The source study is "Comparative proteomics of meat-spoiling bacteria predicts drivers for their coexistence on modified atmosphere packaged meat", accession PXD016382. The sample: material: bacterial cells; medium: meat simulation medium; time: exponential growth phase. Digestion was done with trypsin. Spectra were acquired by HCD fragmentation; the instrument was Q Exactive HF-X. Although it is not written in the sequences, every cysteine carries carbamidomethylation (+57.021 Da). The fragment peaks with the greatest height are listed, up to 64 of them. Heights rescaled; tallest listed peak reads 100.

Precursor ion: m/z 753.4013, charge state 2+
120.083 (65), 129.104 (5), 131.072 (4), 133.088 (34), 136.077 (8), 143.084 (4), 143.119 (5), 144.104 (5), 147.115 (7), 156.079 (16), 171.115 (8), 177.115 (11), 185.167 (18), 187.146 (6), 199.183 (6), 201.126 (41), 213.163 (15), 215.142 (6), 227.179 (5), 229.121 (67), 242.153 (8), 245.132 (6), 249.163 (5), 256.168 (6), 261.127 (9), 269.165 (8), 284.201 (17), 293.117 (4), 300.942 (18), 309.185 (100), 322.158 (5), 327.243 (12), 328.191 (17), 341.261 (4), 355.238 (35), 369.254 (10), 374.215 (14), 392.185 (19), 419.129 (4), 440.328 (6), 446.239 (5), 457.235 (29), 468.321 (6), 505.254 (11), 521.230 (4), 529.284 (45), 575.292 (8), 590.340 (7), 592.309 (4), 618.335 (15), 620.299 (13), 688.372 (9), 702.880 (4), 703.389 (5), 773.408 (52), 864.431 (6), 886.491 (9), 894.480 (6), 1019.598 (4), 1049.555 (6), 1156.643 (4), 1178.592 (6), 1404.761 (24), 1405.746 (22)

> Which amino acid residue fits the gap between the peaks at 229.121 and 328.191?
The residue matching the gap of 99.070 is valine (V), residue mass 99.068.

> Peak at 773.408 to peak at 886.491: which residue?
The peaks are 113.083 apart, matching leucine or isoleucine (L/I) with residue mass 113.084.

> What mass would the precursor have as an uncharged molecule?
From (m/z − 1.00728) × 2 we get 1504.788 Da.

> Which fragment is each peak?
m/z 156.079: y1 +H
m/z 269.165: y2 +L
m/z 529.284: y4 +PY
m/z 773.408: y6 +PF
m/z 886.491: y7 +I
m/z 1049.555: y8 +Y
m/z 229.121: b2 +DI
m/z 328.191: b3 +V
m/z 457.235: b4 +E
m/z 620.299: b5 +Y
m/z 201.126: a2
m/z 592.309: a5
m/z 185.167: internal IV-CO
m/z 213.163: internal IV
m/z 245.132: internal PF
m/z 261.127: internal PY
m/z 293.117: internal EY
m/z 374.215: internal YIP
m/z 392.185: internal VEY
m/z 505.254: internal PFPY
m/z 618.335: internal PFPYL
m/z 120.083: immonium F
m/z 136.077: immonium Y

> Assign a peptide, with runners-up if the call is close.
DIVEYIPFPYLH, probability 99%

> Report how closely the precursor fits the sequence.
Theory gives m/z 753.3874; the error is then +18.5 ppm.

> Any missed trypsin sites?
It has none.

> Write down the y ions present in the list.
y1, y2, y4, y6, y7 and y8.